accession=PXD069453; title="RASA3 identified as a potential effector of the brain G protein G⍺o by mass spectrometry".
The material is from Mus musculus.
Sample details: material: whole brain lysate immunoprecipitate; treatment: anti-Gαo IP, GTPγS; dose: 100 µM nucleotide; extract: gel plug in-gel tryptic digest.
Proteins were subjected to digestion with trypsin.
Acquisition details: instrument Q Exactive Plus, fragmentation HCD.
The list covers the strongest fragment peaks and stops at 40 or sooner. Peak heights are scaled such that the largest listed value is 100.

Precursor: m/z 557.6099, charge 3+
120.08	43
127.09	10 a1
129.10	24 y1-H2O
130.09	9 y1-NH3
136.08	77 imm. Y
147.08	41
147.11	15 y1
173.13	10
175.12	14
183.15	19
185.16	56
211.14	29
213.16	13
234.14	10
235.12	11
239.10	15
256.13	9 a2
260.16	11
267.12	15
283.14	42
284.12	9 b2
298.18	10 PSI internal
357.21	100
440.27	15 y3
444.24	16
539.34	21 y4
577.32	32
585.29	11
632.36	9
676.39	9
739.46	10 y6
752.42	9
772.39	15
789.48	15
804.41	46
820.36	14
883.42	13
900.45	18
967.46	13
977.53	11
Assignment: (+26)-QEYDESGPSIVHRK
Estimated probability: 35%
Competing matches: -
Observed mass: 1669.808 Da